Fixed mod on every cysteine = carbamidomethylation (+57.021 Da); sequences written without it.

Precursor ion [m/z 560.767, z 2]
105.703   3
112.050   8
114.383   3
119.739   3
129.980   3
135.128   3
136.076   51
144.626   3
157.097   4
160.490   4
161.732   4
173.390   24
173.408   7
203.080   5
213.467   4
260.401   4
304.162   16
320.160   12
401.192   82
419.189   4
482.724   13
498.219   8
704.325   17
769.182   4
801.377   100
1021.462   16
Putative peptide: VGYPGEVDER, confident
Mods: none
Monoisotopic mass: 1119.5197 Da
Explained intensity: 80%
Backbone bonds with an ion: 6 of 9
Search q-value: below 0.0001
From protein: ATPase family associated with various cellular activities (AAA) (FEAC_03280, A0A0D8FXS8)
Neutral mass: 1119.519 Da
Cleavage: one end was not made by the enzyme
Residues whose order the peaks leave open: G5-V7, E9-R10
Marked peaks: [(136.076, "immonium Y"), (157.097, "b2+"), (304.162, "y2+"), (320.160, "b3+"), (401.192, "y7++"), (419.189, "y3+"), (482.724, "y8++"), (498.219, "int. PGEVD"), (704.325, "y6+"), (801.377, "y7+"), (1021.462, "y9+")]

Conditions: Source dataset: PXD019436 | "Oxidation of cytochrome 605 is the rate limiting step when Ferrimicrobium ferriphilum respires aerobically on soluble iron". The sample was obtained from Ferrimicrobium acidiphilum DSM 19497. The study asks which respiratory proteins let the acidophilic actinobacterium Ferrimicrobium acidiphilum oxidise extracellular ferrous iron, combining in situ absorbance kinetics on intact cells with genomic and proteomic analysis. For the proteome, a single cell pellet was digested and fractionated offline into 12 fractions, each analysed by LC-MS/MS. Experimental condition: run type: fraction series; strain: DSM 19497; material: cells; fraction: basic reverse phase fraction 02. Digestion was done with trypsin. Spectra were recorded on Orbitrap Fusion using HCD fragmentation.